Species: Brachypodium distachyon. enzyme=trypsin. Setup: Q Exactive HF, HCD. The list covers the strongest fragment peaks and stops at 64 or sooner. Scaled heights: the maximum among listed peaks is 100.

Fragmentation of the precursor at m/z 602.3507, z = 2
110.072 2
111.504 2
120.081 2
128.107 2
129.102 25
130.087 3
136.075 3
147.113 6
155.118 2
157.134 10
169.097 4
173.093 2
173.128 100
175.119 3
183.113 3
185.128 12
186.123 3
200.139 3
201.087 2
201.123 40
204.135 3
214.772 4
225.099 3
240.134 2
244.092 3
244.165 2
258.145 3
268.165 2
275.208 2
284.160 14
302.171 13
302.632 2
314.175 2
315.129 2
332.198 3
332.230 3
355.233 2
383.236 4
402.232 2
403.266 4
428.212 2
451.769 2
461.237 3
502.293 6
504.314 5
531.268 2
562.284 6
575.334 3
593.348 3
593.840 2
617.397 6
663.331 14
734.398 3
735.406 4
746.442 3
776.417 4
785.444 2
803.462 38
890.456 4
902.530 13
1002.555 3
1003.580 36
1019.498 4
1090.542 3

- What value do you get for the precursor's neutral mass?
  1202.687 Da, which is the difference m/z − 1.00728 multiplied by 2.

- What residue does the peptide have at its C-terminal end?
  K = lysine.

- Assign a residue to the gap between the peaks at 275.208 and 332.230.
  With a residue mass of 57.021, glycine (G) matches the gap of 57.022.

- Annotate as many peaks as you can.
  129.10 y1-H2O+, 130.09 y1-NH3+, 147.11 y1+, 173.09 int. TA, 173.13 a2+, 183.11 b2-H2O+, 186.12 int. GK, 201.12 b2+, 240.13 int. TVG-H2O, 258.15 int. TVG, 275.21 y2+, 284.16 b3-H2O+, 302.17 b3+, 332.23 y3+, 402.23 y8++, 403.27 y4+, 451.77 y9++, 502.29 y10++, 504.31 y5+, 593.35 precursor-H2O++, 593.84 precursor-NH3++, 617.40 y6+, 746.44 y7+, 785.44 y8-H2O+, 803.46 y8+, 902.53 y9+, 1003.58 y10+

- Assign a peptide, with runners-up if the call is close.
  TVTVGELTAGKK (prob. 99%)

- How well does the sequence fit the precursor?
  With a calculated m/z of 602.3508, the error comes to -0.2 ppm.